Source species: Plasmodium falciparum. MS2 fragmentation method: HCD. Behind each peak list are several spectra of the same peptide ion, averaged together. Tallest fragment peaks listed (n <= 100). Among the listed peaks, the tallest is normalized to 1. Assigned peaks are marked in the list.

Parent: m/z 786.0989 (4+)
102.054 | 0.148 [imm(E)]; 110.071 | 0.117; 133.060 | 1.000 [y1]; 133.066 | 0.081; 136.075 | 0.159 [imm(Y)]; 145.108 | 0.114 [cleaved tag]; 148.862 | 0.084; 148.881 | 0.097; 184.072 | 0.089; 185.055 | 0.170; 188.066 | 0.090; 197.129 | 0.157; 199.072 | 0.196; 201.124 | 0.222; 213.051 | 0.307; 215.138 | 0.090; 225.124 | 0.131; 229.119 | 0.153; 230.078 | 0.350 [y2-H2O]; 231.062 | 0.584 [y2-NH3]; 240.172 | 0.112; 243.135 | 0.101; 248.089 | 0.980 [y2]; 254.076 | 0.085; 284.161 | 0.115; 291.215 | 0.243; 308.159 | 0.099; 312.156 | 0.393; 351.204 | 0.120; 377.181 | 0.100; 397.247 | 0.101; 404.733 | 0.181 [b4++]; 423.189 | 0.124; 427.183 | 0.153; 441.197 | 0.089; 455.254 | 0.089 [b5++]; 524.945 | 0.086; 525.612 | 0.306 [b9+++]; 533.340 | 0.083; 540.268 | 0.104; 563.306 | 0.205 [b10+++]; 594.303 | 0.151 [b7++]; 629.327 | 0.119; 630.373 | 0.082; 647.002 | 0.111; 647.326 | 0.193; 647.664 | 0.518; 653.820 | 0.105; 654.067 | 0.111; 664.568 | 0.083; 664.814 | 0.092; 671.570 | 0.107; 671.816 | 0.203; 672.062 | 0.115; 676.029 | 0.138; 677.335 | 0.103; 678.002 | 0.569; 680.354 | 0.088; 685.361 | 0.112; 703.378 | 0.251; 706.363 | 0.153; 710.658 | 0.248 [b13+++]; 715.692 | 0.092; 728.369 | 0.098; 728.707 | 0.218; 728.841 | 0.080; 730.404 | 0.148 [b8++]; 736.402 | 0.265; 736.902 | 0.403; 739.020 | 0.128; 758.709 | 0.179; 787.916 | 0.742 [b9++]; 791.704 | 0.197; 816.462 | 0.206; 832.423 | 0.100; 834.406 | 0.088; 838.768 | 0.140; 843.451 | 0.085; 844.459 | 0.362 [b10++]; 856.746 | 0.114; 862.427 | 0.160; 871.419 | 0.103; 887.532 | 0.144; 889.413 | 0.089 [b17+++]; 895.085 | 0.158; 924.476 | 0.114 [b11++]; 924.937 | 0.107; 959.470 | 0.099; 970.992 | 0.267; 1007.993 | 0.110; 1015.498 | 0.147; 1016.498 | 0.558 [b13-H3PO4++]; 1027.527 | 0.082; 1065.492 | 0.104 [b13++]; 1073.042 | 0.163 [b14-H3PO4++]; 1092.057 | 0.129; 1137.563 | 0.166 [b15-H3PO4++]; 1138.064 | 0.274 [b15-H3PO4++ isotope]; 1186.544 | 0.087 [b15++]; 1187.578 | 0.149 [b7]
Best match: (itraq4)-NK(itraq4)YNTYDK(itraq4)DIC(cam)S(ph)DIELT(ph)DIDN (near certain, 99%)
Mods: an iTRAQ 4-plex tag on the N-terminus, an iTRAQ 4-plex tag on K2, an iTRAQ 4-plex tag on K8, carbamidomethylation on C11, phosphorylation on S12 and phosphorylation on T17 | Calculated monoisotopic mass: 3140.3664 Da | Matched intensity: 40% | Backbone bonds with an ion: 12 of 20